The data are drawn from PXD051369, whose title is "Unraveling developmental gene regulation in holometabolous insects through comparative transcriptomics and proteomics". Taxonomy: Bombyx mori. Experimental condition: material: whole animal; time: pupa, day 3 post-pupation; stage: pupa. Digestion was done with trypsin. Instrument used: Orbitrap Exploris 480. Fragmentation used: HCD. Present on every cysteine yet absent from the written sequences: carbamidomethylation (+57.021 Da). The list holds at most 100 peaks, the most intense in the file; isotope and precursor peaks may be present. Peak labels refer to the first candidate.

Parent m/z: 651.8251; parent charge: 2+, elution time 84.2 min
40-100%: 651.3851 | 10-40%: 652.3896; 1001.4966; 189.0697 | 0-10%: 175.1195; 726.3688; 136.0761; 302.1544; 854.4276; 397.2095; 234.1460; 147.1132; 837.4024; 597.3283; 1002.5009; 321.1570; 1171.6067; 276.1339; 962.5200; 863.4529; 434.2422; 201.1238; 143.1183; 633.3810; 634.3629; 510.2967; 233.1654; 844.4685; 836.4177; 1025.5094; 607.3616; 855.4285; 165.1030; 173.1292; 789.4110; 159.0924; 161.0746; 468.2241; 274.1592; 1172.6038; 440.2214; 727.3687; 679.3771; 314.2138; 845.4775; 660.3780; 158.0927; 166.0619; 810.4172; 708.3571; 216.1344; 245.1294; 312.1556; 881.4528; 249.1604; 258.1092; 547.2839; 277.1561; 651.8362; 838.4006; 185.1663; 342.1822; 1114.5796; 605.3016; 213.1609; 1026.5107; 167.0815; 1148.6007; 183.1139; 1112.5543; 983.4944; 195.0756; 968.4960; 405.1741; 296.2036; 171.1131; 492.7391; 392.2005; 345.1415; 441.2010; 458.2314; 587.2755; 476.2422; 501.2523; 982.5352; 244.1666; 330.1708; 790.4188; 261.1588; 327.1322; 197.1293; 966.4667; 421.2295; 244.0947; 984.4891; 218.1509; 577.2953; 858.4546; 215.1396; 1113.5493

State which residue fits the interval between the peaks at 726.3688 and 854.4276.
The interval measures 128.0588 and matches glutamine (Q), residue mass 128.0586.

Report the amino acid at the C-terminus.
K, lysine.

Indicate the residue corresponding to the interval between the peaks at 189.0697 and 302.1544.
Measured gap 113.0847 versus residue mass 113.0841: a match to leucine or isoleucine (L/I).

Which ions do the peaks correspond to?
ion	m/z
imm(Y)	136.0761
internal GI-CO	143.1183
y1+	147.1132
a2+	161.0746
internal GI	171.1131
internal SL-CO	173.1292
internal SL-H2O	183.1139
b2+	189.0697
internal SL	201.1238
y2-H2O+	216.1344
internal IF-CO	233.1654
y2+	234.1460
internal LY-CO	249.1604
internal QE	258.1092
internal IF	261.1588
a3+	274.1592
internal FQ	276.1339
internal LY	277.1561
b3+	302.1544
internal QES-H2O	327.1322
internal QES	345.1415
y3+	397.2095
y8-NH3++	492.7391
y8++	501.2523
y4+	510.2967
y10-H2O++	577.2953
y5+	597.3283
y6-H2O+	708.3571
y6+	726.3688
y6+ M+1	727.3687
y7-H2O+	836.4177
y7-NH3+	837.4024
y7-NH3+ M+1	838.4006
y7+	854.4276
y7+ M+1	855.4285
y8-H2O+	983.4944
y8-H2O+ M+1	984.4891
y8+	1001.4966
y8+ M+1	1002.5009
y9+	1114.5796
y10+	1171.6067
y10+ M+1	1172.6038

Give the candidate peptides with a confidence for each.
1. MGIFQESLYSK - 0.99

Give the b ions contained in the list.
b2 and b3.

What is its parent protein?
UDP-xylose and UDP-N-acetylglucosamine transporter (A0A8R1WIQ2), residues 185 to 195.

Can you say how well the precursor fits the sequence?
Taking 651.8236 as the calculated m/z, the error equals +2.4 ppm.